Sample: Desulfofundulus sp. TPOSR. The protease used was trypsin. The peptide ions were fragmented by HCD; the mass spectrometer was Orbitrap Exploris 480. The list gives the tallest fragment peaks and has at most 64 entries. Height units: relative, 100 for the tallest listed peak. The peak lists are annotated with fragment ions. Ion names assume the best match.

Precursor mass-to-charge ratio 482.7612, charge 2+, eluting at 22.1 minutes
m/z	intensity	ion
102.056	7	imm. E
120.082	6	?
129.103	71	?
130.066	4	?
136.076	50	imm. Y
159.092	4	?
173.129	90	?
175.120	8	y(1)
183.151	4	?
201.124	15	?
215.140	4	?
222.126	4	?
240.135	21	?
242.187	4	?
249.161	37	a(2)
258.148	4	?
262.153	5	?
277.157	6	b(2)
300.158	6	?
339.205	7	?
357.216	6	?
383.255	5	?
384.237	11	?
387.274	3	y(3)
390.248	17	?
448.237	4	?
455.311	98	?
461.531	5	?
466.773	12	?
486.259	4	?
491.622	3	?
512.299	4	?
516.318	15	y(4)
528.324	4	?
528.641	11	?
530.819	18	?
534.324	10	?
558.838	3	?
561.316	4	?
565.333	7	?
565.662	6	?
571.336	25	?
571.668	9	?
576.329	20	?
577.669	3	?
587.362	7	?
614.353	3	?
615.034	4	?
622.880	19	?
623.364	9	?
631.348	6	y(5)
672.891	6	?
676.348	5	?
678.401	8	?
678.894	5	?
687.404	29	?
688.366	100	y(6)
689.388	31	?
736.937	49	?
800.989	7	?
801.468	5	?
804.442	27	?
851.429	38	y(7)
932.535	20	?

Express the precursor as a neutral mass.
In daltons, 963.508, from (m/z − 1.00728) × 2.

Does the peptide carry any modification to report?
Negative.

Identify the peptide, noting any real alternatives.
#1 LYGDEVLR (prob. 99%)